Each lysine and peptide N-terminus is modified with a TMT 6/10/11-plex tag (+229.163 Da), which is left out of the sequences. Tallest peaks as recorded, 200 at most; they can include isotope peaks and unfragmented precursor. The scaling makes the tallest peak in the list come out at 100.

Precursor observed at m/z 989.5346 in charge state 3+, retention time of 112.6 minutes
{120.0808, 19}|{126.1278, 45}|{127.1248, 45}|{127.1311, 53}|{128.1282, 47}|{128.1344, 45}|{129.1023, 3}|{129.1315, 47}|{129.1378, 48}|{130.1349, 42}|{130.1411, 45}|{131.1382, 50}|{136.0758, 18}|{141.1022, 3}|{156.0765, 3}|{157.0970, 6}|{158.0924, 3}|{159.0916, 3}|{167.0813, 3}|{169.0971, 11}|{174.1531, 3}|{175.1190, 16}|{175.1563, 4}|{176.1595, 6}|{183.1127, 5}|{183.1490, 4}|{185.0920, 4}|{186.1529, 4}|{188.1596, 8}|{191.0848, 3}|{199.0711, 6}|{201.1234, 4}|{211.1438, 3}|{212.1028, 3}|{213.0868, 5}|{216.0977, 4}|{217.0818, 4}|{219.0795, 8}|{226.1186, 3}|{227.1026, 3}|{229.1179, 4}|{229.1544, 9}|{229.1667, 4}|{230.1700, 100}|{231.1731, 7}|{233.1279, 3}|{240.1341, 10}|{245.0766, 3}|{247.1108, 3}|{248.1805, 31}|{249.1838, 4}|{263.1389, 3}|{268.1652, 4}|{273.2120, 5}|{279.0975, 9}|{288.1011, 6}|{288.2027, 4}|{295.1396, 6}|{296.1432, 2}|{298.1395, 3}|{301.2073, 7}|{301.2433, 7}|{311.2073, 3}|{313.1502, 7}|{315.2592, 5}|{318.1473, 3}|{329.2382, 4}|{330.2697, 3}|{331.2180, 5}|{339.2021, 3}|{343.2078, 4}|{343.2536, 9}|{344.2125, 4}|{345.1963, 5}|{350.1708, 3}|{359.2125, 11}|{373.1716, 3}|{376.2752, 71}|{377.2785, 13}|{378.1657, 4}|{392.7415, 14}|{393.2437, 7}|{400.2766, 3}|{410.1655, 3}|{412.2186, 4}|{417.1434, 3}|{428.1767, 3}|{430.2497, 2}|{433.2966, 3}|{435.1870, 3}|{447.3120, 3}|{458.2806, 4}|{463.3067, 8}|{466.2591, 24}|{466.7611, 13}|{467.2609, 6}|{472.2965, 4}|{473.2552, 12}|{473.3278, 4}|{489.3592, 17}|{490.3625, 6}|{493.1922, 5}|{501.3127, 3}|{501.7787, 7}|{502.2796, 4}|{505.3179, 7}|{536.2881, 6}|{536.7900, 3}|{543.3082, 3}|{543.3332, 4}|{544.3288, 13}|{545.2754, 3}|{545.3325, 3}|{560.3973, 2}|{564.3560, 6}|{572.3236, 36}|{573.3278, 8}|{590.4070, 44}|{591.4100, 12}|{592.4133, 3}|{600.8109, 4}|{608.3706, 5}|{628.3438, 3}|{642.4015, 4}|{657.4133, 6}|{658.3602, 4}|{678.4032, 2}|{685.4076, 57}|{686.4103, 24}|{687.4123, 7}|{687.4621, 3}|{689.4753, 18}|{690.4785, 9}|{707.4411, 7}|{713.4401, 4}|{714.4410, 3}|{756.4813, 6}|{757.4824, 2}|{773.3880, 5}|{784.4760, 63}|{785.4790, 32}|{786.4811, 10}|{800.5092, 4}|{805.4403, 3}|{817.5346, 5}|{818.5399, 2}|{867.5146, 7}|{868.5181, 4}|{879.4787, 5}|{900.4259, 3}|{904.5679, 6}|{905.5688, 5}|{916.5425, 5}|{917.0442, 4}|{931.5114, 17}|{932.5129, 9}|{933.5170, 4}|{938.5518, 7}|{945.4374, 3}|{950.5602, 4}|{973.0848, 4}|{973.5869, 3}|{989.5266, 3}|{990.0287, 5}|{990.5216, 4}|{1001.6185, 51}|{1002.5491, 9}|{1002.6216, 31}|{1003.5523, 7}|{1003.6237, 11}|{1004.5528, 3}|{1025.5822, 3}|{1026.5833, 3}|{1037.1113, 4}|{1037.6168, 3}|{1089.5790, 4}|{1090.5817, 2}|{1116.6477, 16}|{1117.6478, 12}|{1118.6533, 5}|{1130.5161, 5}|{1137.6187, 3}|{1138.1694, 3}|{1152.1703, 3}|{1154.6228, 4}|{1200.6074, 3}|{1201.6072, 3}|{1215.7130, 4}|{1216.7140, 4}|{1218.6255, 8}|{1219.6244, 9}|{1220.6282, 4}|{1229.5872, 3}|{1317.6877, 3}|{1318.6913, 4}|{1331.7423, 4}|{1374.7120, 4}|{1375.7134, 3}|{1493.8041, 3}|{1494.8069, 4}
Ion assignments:
mz,ion
376.28,y1 +K
489.36,y2 +L
590.41,y3 +T
689.48,y4 +V
817.53,y5 +Q
904.57,y6 +S
1001.62,y7 +P
501.31,y7^2
1116.65,y8 +D
1215.71,y9 +V
1493.80,y11 +YD
359.21,b1 +E
473.26,b2 +N
572.32,b3 +V
685.41,b4 +L
784.48,b5 +V
931.51,b6 +M[Oxidation]
1002.55,b7 +A
1089.58,b8 +S
1218.63,b9 +E
1317.69,b10 +V
1374.71,b11 +G
800.51,y5-NH3
867.51,b6-CH4SO
938.55,b7-CH4SO
1025.58,b8-CH4SO
1154.62,b9-CH4SO
1200.61,b9-H2O
331.22,a1
544.33,a3
657.41,a4
756.48,a5
989.53,parent^3
129.10,internal VG-CO
157.10,internal VG
167.08,internal PS-H2O
183.11,internal VT-H2O
185.09,internal PS
191.08,internal M[Oxidation]A-CO
199.07,internal SE-H2O
201.12,internal VT
213.09,internal DP
216.10,internal SQ
217.08,internal SE
219.08,internal M[Oxidation]A
229.12,internal EV
247.11,internal VM[Oxidation]
263.14,internal VY
279.10,internal YD
295.14,internal PSQ-H2O
313.15,internal PSQ
318.15,internal VM[Oxidation]A
373.17,internal SEVG
378.17,internal VYD
412.22,internal PSQV
428.18,internal DPSQ
435.19,internal GVYD
493.19,internal YDVD
136.08,Y immonium
230.17,intact tag
126.13,reporter
127.12,reporter
127.13,reporter
128.13,reporter
128.13,reporter
129.13,reporter
129.14,reporter
130.13,reporter
130.14,reporter
131.14,reporter
231.17,intact tag+i
296.14,internal PSQ-H2O+i
377.28,y1+i
490.36,y2+i
545.33,a3+i
573.33,b3+i
591.41,y3+i
592.41,y3+2i
686.41,b4+i
687.41,b4+2i
690.48,y4+i
757.48,a5+i
785.48,b5+i
786.48,b5+2i
818.54,y5+i
868.52,b6-CH4SO+i
905.57,y6+i
932.51,b6+i
933.52,b6+2i
1002.62,y7+i
1003.55,b7+i
1003.62,y7+2i
1004.55,b7+2i
1026.58,b8-CH4SO+i
1090.58,b8+i
1117.65,y8+i
1118.65,y8+2i
1201.61,b9-H2O+i
1216.71,y9+i
1219.62,b9+i
1220.63,b9+2i
1318.69,b10+i
1375.71,b11+i
1494.81,y11+i
Candidate: ENVLVM[Oxidation]ASEVGVYDVDPSQVTLK [high, 99%]
Elemental formula: C125[13C]8H218N28[15N]2O43S | Precursor mass error: +3.2 ppm | Intensity explained: 75% | Bonds covered: 21 of 22 | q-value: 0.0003 | Neutral mass: 2965.582 Da | Residues whose order the peaks leave open: Y13-D14

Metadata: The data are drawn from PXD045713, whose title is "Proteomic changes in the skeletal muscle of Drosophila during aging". The sample under study is from Drosophila melanogaster. Sample conditions: run type: fraction series; strain: w1118; material: thorax (skeletal muscle), male; mixed conditions: age 1 week and 8 weeks; fraction: 13. Protein digestion was performed with trypsin. Fragmentation was carried out by HCD, with Orbitrap Fusion as the instrument.